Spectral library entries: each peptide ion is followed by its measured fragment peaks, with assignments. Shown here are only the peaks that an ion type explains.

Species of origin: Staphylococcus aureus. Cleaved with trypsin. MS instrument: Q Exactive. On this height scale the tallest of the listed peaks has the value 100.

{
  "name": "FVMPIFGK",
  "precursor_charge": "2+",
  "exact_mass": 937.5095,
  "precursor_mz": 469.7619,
  "mz": [120.081, 129.102, 130.086, 147.113, 183.149, 186.124, 201.105, 203.121, 204.134, 211.144, 219.149, 229.100, 231.116, 247.144, 333.191, 342.184, 351.202, 358.212, 360.174, 415.235, 464.286, 489.252, 561.338, 692.379, 791.447],
  "rel_int": [72, 6, 3, 7, 11, 2, 2, 2, 12, 11, 100, 3, 1, 40, 4, 16, 66, 14, 1, 5, 10, 9, 88, 88, 11],
  "assignment": ["imm. F", "y1-H2O", "y1-NH3", "y1", "int PI-CO", "y2-H2O", "int MP-CO", "int VM-CO", "y2", "int PI", "a2", "int MP", "int VM", "b2", "y3-H2O", "int MPI", "y3", "int PIF", "b3-H2O", "int PIFG", "y4", "int MPIF", "y5", "y6", "y7"]
}
Confidence: secure

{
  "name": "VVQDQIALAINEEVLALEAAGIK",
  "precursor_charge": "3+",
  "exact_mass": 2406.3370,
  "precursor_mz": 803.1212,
  "mz": [130.086, 147.112, 171.148, 216.095, 228.134, 244.092, 259.090, 357.174, 372.151, 428.210, 459.291, 588.333, 666.341, 683.369, 701.419, 754.404, 772.453, 867.492, 885.538, 938.532, 984.605, 1051.613, 1113.648, 1242.686, 1356.736],
  "rel_int": [8, 9, 7, 8, 8, 18, 7, 12, 14, 12, 20, 29, 13, 22, 62, 20, 100, 44, 89, 35, 42, 20, 19, 18, 26],
  "assignment": ["y1-NH3", "y1", "a2", "int QD-CO", "int VQ", "int QD", "int EE", "int DQI", "int QDQ", "int DQIA", "y5", "y6", "b6-NH3", "b6", "y7", "b7", "y8", "b8", "y9", "b9", "y10", "b10", "y11", "y12", "y13"]
}
Confidence: secure

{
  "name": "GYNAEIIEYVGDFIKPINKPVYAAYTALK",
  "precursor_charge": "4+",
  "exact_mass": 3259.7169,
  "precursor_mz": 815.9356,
  "mz": [120.081, 129.102, 136.075, 147.113, 158.092, 186.087, 193.097, 197.128, 199.180, 215.139, 221.091, 227.175, 243.133, 243.144, 265.117, 314.170, 315.129, 320.124, 325.185, 335.134, 356.217, 406.171, 406.197, 428.212, 433.208, 453.282, 518.186, 535.212, 631.273, 900.477, 999.548, 1096.600, 1250.683, 1548.875, 1676.971, 1937.128, 2052.158, 2109.171, 2208.235, 2371.300, 2482.329, 2500.340, 2613.428, 2726.506, 2855.552, 3040.628],
  "rel_int": [12, 19, 54, 8, 13, 18, 69, 10, 10, 24, 22, 13, 38, 10, 13, 7, 24, 13, 9, 40, 15, 18, 22, 12, 9, 10, 10, 16, 10, 29, 8, 100, 26, 57, 21, 14, 8, 10, 47, 11, 10, 13, 59, 16, 8, 9],
  "assignment": ["imm. F", "y1-H2O", "imm. Y", "y1", "int NA-CO", "int NA", "a2", "int PV", "int II-CO", "int EI-CO", "b2", "int II", "int EI", "int NK", "int YT", "int AEI", "int NAE", "int GDF", "int PIN", "b3", "int EII", "b4", "int IEY", "int NAEI", "int GDFI", "int KPIN", "b5-NH3", "b5", "b6-NH3", "y8", "y9", "y10", "y22^2+", "y14", "y15", "y17", "y18", "y19", "y20", "y21", "y22-H2O", "y22", "y23", "y24", "y25", "y27"]
}
Confidence: secure

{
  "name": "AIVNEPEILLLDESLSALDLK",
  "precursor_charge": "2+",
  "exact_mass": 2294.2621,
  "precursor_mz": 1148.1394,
  "mz": [157.133, 185.128, 214.118, 226.081, 227.102, 244.092, 343.159, 398.239, 453.271, 527.281, 559.343, 646.377, 679.438, 846.489, 975.534, 1090.563, 1203.639, 1316.727, 1429.812, 1768.991],
  "rel_int": [21, 38, 31, 17, 36, 22, 37, 16, 26, 79, 23, 37, 18, 24, 24, 75, 84, 52, 52, 100],
  "assignment": ["a2", "b2", "int VN", "int NE-H2O", "int EP", "int NE", "int VNE", "b4", "int PEIL", "b5", "y5", "y6", "int PEILLL", "y8", "y9", "y10", "y11", "y12", "y13", "y16"]
}
Confidence: secure

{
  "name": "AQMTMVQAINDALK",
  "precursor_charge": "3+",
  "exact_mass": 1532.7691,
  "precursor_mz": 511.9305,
  "mz": [129.102, 130.086, 147.112, 157.133, 172.108, 183.076, 185.128, 200.102, 205.100, 215.084, 228.134, 230.076, 233.095, 260.106, 260.196, 301.114, 331.233, 343.160, 346.124, 359.174, 364.134, 414.179, 414.198, 432.189, 446.259, 463.203, 535.234, 543.276, 545.220, 560.302, 563.230, 644.288, 662.299, 673.385, 744.423, 854.471, 855.455, 872.481, 971.547],
  "rel_int": [5, 4, 10, 6, 4, 15, 4, 37, 8, 13, 9, 10, 12, 4, 14, 28, 16, 6, 14, 4, 8, 18, 16, 17, 14, 4, 6, 10, 31, 64, 29, 8, 12, 55, 100, 27, 48, 26, 9],
  "assignment": ["y1-H2O", "y1-NH3", "y1", "int AI-CO", "a2", "b2-NH3", "int AI", "b2", "int MT-CO", "int MT-H2O", "int VQ", "int ND", "int MT", "int QM", "y2", "int NDA", "y3", "int IND", "int MTM-H2O", "int MVQ", "int MTM", "b4-H2O", "int AIND", "b4", "y4", "int MTMV", "a5", "y5-NH3", "b5-H2O", "y5", "b5", "b6-H2O", "b6", "y6", "y7", "y8-H2O", "y8-NH3", "y8", "y9"]
}
Confidence: secure

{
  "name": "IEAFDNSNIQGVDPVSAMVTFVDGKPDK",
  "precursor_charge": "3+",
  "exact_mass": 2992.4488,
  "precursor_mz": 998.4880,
  "mz": [129.102, 201.123, 202.082, 215.139, 243.133, 314.170, 359.191, 453.243, 487.286, 544.307, 758.404, 853.426, 905.471, 1006.518, 1105.590, 1236.622, 1307.665, 1394.692, 1590.811, 1861.935, 1989.997],
  "rel_int": [17, 20, 22, 52, 57, 35, 60, 32, 26, 43, 47, 33, 47, 68, 46, 40, 46, 68, 100, 40, 34],
  "assignment": ["y1-H2O", "int VT", "int NS", "a2", "b2", "b3", "y3", "y8^2+", "y4", "y5", "y7", "y16^2+", "y8", "y9", "y10", "y11", "y12", "y13", "y15", "y18", "y19"]
}
Confidence: secure